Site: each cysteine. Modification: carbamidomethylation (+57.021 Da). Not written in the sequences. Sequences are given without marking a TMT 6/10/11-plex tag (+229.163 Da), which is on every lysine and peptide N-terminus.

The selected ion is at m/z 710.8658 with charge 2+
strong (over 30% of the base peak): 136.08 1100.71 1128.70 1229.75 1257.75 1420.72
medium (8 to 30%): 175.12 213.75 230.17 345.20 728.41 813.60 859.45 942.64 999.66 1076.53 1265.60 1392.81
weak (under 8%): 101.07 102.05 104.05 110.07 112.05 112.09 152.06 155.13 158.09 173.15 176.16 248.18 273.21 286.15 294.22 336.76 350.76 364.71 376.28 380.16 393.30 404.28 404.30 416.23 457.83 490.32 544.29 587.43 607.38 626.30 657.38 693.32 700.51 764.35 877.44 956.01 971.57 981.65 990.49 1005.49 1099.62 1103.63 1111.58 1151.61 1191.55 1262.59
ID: DAQIAMMQQR, 90%
PTMs: only the fixed ones
Theoretical neutral mass: 1419.7165 Da
Error: +0.4 ppm
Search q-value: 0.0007
Species: Homo sapiens
Fragment ions: immonium Q (101.07) | immonium M (104.05) | immonium R-NH3 (112.09) | y1-NH3 (158.09) | y1 (175.12) | tag ion (230.17) | y2-NH3 (286.15) | b1 (345.20) | b2 (416.23) | b3 (544.29) | b4 (657.38) | y5 (693.32) | b5 (728.41) | y6 (764.35) | b6 (859.45) | y7 (877.44) | b7 (990.49) | y8 (1005.49) | y9 (1076.53) | precursor (1420.72)

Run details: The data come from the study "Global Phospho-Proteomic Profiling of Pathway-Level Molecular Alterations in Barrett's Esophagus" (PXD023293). Origin (species): Homo sapiens. Protease for the digest: trypsin. The mass spectrometer was Q Exactive HF-X. Peaks come from MaxQuant's processed lists, in which most multiply charged fragments are given as 1+.